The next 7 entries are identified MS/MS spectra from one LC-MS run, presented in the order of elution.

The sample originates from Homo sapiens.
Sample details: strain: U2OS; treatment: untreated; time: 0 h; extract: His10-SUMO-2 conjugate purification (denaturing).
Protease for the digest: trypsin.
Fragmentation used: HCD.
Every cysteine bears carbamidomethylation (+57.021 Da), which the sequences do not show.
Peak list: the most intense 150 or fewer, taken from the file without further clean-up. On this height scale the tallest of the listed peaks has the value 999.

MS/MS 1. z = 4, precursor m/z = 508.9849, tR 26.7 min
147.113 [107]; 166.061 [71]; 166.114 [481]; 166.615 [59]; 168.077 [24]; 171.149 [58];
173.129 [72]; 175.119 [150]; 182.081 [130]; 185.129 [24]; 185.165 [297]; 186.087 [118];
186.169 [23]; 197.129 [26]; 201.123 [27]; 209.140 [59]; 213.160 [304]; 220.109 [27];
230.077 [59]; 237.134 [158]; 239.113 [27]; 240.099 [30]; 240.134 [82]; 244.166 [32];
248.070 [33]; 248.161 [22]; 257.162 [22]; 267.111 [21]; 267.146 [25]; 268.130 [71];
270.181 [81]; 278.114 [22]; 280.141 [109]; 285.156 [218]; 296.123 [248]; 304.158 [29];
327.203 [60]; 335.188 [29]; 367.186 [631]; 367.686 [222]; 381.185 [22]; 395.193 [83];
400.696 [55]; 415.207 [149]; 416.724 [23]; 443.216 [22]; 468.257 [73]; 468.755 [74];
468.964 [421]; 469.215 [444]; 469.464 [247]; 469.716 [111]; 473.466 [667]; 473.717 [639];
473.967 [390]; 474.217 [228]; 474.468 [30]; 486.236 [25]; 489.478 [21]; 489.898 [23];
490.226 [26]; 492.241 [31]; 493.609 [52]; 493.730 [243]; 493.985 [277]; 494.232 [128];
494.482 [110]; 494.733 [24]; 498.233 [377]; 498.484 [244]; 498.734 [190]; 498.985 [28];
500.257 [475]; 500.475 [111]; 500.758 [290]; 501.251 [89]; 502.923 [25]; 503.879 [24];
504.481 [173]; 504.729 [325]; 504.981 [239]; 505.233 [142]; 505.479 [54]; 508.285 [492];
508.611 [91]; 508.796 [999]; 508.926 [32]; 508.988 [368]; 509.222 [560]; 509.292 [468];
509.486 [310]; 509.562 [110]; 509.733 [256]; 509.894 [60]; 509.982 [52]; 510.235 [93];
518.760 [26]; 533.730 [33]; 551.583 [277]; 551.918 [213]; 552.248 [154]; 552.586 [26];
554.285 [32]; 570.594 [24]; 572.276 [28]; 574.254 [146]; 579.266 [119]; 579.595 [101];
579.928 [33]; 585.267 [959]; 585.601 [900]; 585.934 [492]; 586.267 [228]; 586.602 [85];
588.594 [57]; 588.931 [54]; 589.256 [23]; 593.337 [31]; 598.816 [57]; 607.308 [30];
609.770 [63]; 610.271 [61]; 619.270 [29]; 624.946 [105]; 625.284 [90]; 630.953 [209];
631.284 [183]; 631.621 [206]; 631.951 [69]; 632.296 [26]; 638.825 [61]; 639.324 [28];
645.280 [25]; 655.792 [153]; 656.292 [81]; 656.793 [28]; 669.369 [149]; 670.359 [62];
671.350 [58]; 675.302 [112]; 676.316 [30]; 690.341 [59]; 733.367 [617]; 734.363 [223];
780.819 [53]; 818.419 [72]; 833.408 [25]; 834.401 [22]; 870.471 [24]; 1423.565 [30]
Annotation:
- 585.267: y14³⁺
- 585.601: y14³⁺+i
- 473.466: y15⁴⁺
- 473.717: y15⁴⁺+i
- 585.934: y14³⁺+2i
- 166.114: y2²⁺
- 473.967: y15⁴⁺+2i
- 508.988: precursor⁴⁺
- 504.729: precursor-NH3⁴⁺
- 551.583: y13³⁺
- 504.981: precursor-NH3⁴⁺+i
- 586.267: y14³⁺+3i
- 474.217: y15⁴⁺+3i
- 551.918: y13³⁺+i
- 630.953: y15³⁺
- 631.621: y15³⁺+2i
- 631.284: y15³⁺+i
- 504.481: precursor-H2O⁴⁺
- 552.248: y13³⁺+2i
- 655.792: y10²⁺
- 175.119: y1
- 505.233: precursor-NH3⁴⁺+2i
- 280.141: b2
- 656.292: y10²⁺+i
- 631.951: y15³⁺+3i
- 166.615: y2²⁺+i
- 505.479: precursor-NH3⁴⁺+3i
- 533.730: y8²⁺
- 656.793: y10²⁺+2i
- 552.586: y13³⁺+3i
- 589.256: y4-NH3
- 381.185: b3
Best hit: [Carbamyl]-VHTGERPFACTQCDRR (probable, 90%)

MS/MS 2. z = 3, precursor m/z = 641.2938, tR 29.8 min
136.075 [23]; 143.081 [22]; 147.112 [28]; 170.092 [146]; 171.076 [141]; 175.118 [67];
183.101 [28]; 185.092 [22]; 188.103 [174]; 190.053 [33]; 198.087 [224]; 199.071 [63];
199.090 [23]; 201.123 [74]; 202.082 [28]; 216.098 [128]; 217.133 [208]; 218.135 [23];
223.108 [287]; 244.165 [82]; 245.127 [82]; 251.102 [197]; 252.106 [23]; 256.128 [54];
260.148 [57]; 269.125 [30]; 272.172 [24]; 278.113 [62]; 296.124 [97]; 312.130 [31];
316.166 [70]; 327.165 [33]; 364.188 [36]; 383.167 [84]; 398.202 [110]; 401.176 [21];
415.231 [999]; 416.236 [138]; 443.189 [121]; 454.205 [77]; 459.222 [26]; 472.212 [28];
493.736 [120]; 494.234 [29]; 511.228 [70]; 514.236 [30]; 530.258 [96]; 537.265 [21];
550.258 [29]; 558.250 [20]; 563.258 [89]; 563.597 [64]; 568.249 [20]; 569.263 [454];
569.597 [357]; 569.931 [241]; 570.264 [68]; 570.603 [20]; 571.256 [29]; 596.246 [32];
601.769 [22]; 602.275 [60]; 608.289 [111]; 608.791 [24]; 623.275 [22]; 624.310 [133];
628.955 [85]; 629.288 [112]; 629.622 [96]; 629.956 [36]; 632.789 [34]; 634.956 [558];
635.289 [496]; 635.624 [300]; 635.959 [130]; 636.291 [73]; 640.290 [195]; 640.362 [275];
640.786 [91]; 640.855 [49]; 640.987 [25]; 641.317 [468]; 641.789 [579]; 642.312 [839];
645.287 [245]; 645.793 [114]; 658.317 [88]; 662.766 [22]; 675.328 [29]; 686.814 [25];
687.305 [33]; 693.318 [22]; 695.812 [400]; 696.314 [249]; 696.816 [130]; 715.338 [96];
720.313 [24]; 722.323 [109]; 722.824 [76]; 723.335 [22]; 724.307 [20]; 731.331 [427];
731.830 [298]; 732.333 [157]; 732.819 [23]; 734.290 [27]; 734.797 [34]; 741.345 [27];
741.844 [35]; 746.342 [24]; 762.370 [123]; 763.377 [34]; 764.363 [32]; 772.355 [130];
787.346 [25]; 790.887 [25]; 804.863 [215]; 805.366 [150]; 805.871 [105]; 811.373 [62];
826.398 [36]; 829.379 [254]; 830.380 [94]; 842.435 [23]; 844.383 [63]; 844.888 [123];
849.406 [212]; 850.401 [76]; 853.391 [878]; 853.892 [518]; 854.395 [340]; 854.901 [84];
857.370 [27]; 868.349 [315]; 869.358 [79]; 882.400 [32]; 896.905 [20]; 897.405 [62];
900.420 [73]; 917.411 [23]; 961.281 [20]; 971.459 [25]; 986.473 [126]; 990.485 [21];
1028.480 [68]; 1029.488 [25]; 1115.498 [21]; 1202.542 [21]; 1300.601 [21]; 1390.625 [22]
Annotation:
- 415.231: y4-NH3
- 853.391: y16²⁺
- 634.956: precursor-H2O³⁺
- 853.892: y16²⁺+i
- 635.289: precursor-H2O³⁺+i
- 569.263: y16³⁺
- 731.331: y14²⁺
- 695.812: y13²⁺
- 569.597: y16³⁺+i
- 854.395: y16²⁺+2i
- 635.624: precursor-H2O³⁺+2i
- 731.830: y14²⁺+i
- 696.314: y13²⁺+i
- 645.287: y12²⁺
- 569.931: y16³⁺+2i
- 198.087: b2-H2O
- 804.863: y15²⁺
- 849.406: y8
- 217.133: int PF-CO
- 188.103: a2
- 732.333: y14²⁺+2i
- 805.366: y15²⁺+i
- 416.236: y4-NH3+i
- 635.959: precursor-H2O³⁺+3i
- 696.816: y13²⁺+2i
- 216.098: b2
- 986.473: y9
- 762.370: y7
- 844.888: y16-NH3²⁺
- 443.189: b4-NH3
- 493.736: y9²⁺
- 645.793: y12²⁺+i
- 722.323: y14-H2O²⁺
- 805.871: y15²⁺+2i
- 296.124: b3-NH3
- 658.317: y6-NH3
- 854.901: y16²⁺+3i
- 245.127: int PF
- 722.824: y14-H2O²⁺+i
- 201.123: int SL
- 316.166: int PFA
- 570.264: y16³⁺+3i
- 175.118: y1
- 199.071: b2-NH3
- 844.383: y16-H2O²⁺
- 897.405: y17²⁺+i
- 602.275: y11²⁺+i
- 763.377: y7+i
- 687.305: y13-NH3²⁺
- 312.130: int HSS
- 514.236: b5-NH3
- 494.234: y9²⁺+i
- 571.256: b11-H2O²⁺
- 686.814: y13-H2O²⁺
- 199.090: b2-H2O+i
- 917.411: b9-H2O
- 218.135: int PF-CO+i
- 1390.625: y13
- 185.092: int SP
- 601.769: y11²⁺
- 1202.542: y11
- 1115.498: y10
- 558.250: y10²⁺
- 896.905: y17²⁺
Best hit: QSPFATSSEHSSENGSLR as its M+1 isotope (probable, 90%)

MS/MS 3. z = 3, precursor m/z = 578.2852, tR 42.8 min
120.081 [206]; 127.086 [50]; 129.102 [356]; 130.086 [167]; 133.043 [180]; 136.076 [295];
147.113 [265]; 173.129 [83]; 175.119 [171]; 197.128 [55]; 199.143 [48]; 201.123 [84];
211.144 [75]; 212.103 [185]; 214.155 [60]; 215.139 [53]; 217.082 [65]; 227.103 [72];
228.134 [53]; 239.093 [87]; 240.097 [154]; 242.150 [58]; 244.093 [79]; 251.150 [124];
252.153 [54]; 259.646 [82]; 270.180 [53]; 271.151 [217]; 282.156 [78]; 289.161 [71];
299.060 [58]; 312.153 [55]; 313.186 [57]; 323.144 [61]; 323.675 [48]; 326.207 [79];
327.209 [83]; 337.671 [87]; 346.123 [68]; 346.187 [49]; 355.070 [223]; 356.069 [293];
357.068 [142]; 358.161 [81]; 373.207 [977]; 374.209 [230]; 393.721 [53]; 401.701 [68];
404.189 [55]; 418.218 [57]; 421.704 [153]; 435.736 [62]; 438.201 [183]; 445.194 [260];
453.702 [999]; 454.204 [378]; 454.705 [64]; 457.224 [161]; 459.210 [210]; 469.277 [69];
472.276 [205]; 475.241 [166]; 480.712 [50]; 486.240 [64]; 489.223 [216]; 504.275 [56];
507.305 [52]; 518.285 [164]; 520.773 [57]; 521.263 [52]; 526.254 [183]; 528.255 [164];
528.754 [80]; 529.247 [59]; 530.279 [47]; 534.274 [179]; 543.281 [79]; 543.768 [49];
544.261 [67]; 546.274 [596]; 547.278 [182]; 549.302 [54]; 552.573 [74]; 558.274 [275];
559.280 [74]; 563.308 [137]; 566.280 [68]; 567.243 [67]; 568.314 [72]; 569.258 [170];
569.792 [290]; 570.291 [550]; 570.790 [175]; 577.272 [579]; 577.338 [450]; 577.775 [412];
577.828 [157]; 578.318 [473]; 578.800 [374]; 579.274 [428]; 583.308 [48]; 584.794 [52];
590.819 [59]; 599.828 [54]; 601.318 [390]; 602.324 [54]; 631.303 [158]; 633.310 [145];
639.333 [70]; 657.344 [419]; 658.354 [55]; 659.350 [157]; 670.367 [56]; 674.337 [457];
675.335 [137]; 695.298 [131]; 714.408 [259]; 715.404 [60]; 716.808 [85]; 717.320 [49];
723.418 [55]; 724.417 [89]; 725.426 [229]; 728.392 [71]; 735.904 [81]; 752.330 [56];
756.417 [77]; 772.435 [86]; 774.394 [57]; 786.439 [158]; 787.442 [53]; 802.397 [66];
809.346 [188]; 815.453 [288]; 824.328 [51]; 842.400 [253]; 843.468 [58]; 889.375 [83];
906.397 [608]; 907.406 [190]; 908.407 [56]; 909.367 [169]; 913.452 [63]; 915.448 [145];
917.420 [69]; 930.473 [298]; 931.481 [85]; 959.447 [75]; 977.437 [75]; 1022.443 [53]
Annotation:
- 373.207: y3
- 546.274: b5
- 674.337: b6
- 601.318: y5
- 129.102: y1-H2O
- 930.473: y8
- 815.453: y7
- 147.113: y1
- 714.408: y6
- 374.209: y3+i
- 271.151: b2
- 459.210: b8²⁺
- 120.081: F immonium
- 472.276: y4
- 547.278: b5+i
- 130.086: y1-NH3
- 475.241: b4
- 518.285: a5
- 457.224: b4-H2O
- 675.335: b6+i
- 337.671: b6²⁺
- 931.481: y8+i
- 917.420: b8
- 566.280: b10²⁺
- 401.701: b7²⁺
- 802.397: b7
- 913.452: y8-NH3
- 529.247: b5-NH3
- 520.773: y9-H2O²⁺
- 418.218: b3
- 774.394: a7
- 404.189: int FGAQ
- 602.324: y5+i
- 521.263: y9-NH3²⁺
- 584.794: y10-H2O²⁺
- 583.308: y5-H2O
Best hit: NRFGAQQDTIEVPEK as its M+1 isotope (probable, 90%)

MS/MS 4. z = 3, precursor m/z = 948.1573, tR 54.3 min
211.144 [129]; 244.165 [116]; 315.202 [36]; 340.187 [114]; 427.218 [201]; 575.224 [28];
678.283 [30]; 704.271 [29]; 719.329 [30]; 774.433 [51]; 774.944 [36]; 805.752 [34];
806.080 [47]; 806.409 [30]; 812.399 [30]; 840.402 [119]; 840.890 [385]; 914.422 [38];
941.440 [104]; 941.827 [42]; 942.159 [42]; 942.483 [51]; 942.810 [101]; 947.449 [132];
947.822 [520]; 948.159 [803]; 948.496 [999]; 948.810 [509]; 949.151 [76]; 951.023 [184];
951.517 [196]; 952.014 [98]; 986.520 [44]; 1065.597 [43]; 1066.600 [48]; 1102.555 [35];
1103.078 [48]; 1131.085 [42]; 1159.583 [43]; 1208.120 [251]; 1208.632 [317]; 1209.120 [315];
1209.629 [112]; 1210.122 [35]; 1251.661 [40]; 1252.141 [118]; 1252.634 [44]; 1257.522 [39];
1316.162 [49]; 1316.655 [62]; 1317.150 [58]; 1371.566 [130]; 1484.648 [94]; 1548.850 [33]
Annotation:
- 948.496: precursor³⁺+2i
- 948.159: precursor³⁺+i
- 947.822: precursor³⁺
- 1208.632: y25²⁺+i
- 1208.120: y25²⁺
- 427.218: b4
- 951.517: y19²⁺+i
- 951.023: y19²⁺
- 211.144: b2
- 244.165: y2
- 340.187: b3
- 941.440: b10
- 952.014: y19²⁺+2i
- 1316.655: y27²⁺+i
- 1317.150: y27²⁺+2i
- 774.433: y16²⁺
- 1316.162: y27²⁺
- 1066.600: y11+i
- 1065.597: y11
- 941.827: precursor-H2O³⁺
- 1131.085: y23²⁺
- 942.159: precursor-H2O³⁺+i
- 315.202: y3
Best hit: PLESPGGTMAPQQPEGAKPQAQAALAAPK as its M+1 isotope (probable, 90%)

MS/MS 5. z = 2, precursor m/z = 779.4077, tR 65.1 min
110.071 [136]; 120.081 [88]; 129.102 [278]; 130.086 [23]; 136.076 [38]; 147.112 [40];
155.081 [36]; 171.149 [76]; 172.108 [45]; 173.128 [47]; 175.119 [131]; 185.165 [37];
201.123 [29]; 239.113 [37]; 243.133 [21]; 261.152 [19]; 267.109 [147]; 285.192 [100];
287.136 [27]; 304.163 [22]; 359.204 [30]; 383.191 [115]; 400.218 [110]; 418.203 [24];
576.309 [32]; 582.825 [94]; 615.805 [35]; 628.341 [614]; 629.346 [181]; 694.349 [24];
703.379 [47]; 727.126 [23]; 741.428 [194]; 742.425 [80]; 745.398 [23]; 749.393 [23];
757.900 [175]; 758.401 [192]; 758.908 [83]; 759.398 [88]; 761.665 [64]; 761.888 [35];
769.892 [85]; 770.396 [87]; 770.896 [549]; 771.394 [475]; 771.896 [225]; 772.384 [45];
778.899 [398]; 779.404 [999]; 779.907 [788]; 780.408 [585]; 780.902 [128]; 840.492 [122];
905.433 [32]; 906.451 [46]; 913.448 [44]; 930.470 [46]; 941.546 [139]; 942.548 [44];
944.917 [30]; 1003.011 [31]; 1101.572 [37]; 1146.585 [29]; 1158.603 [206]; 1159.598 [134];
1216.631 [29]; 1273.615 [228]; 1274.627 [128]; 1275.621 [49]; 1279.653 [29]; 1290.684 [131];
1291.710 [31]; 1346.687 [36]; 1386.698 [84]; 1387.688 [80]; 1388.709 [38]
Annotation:
- 779.404: precursor²⁺
- 779.907: precursor²⁺+i
- 628.341: y5
- 780.408: precursor²⁺+2i
- 770.896: precursor-NH3²⁺
- 771.394: precursor-NH3²⁺+i
- 1273.615: y11
- 771.896: precursor-NH3²⁺+2i
- 1158.603: y10
- 741.428: y6
- 629.346: y5+i
- 941.546: y8
- 1159.598: y10+i
- 175.119: y1
- 1274.627: y11+i
- 840.492: y7
- 383.191: b3-NH3
- 400.218: b3
- 285.192: b2
- 1386.698: y12
- 742.425: y6+i
- 1275.621: y11+2i
- 173.128: int TV-CO
- 930.470: b8
- 172.108: b1
- 942.548: y8+i
- 913.448: b8-NH3
- 1101.572: y9
- 201.123: int TV
- 287.136: y2-NH3
- 418.203: y3
- 304.163: y2
Best hit: [Carbamyl]-KIDGCTVIPLNER (confident, 99%)

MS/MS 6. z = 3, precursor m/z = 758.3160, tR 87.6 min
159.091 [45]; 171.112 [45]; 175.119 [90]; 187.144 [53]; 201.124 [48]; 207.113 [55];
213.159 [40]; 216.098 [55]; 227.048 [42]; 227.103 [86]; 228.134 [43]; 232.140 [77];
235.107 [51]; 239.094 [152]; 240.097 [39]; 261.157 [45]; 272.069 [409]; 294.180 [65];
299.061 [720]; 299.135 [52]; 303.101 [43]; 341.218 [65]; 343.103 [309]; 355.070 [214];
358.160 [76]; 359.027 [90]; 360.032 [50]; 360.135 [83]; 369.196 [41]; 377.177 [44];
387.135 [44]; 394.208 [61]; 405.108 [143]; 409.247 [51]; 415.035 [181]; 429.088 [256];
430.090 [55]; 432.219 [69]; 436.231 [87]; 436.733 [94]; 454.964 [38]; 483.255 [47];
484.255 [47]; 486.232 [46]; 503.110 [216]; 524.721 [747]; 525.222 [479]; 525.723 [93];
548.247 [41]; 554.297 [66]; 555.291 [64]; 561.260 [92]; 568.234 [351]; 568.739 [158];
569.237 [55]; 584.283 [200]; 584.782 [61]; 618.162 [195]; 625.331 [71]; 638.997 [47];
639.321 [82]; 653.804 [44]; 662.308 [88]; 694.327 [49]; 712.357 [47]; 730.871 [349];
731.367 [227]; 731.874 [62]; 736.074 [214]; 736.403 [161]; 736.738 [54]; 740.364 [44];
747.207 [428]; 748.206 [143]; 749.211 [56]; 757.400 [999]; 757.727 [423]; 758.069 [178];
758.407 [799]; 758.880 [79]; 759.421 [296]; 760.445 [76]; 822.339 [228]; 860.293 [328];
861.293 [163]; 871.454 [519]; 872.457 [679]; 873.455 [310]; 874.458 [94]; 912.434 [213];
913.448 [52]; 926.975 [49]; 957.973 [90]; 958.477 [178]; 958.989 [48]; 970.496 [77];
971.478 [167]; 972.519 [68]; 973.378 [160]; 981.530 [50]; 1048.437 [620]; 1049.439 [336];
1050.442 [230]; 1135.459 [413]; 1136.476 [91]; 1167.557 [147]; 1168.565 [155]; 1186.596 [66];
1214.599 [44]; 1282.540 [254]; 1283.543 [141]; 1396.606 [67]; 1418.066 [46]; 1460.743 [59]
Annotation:
- 524.721: y9²⁺
- 1048.437: y9
- 525.222: y9²⁺+i
- 747.207: b6-NH3
- 1135.459: y10
- 272.069: b2-NH3
- 568.234: y10²⁺
- 1049.439: y9+i
- 860.293: b7-NH3
- 343.103: b3-NH3
- 1282.540: y11
- 1050.442: y9+2i
- 822.339: y7
- 618.162: b5-NH3
- 861.293: b7-NH3+i
- 973.378: b8-NH3
- 568.739: y10²⁺+i
- 405.108: int CDE
- 748.206: b6-NH3+i
- 1283.543: y11+i
- 525.723: y9²⁺+2i
- 561.260: y5
- 175.119: y1
- 662.308: y6
- 360.135: b3
- 232.140: y2
- 358.160: int DEI
- 432.219: y4
- 749.211: b6-NH3+2i
- 569.237: y10²⁺+2i
- 387.135: int PEC
Best hit: CQACDEIIFSPECTEAEGR as its M+1 isotope (probable, 90%)

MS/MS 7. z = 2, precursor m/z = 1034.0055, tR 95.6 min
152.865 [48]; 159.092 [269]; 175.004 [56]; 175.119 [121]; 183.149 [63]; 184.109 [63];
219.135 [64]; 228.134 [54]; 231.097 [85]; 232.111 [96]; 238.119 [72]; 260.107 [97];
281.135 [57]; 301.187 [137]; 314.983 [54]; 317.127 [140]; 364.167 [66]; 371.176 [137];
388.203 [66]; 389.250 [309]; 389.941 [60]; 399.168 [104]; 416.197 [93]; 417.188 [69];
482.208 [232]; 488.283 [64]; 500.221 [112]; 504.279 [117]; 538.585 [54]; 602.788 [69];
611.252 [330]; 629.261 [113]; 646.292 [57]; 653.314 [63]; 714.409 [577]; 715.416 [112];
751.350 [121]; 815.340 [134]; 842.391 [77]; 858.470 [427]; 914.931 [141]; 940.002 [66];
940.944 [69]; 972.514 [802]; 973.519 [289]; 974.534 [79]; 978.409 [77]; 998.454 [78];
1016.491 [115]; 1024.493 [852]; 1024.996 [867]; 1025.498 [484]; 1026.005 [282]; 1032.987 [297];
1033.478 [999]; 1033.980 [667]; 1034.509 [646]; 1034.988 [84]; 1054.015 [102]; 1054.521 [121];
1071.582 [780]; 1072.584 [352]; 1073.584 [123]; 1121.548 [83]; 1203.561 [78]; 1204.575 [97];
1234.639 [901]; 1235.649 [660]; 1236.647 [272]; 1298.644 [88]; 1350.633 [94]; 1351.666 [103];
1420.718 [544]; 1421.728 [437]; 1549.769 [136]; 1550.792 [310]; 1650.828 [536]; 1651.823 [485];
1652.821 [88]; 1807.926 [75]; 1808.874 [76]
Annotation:
- 1234.639: y11
- 1024.996: precursor-H2O²⁺+i
- 1024.493: precursor-H2O²⁺
- 972.514: y9
- 1071.582: y10
- 1235.649: y11+i
- 714.409: y6
- 1420.718: y12
- 1650.828: y14
- 1651.823: y14+i
- 1025.498: precursor-H2O²⁺+2i
- 1421.728: y12+i
- 858.470: y8
- 1072.584: y10+i
- 389.250: y3
- 973.519: y9+i
- 1026.005: precursor-H2O²⁺+3i
- 1236.647: y11+2i
- 159.092: W immonium
- 317.127: b3
- 1549.769: y13
- 815.340: b7-NH3
- 1073.584: y10+2i
- 175.119: y1
- 504.279: y4
- 629.261: b6-NH3
- 500.221: b5-NH3
- 715.416: y6+i
- 399.168: b4-NH3
- 260.107: b2
- 232.111: a2
- 416.197: b4
- 1652.821: y14+2i
- 231.097: int TE
- 978.409: b8-NH3
- 388.203: a4
- 646.292: b6
Best hit: QMGVTEWYVNGSPIDTLR as its M+1 isotope (probable, 90%)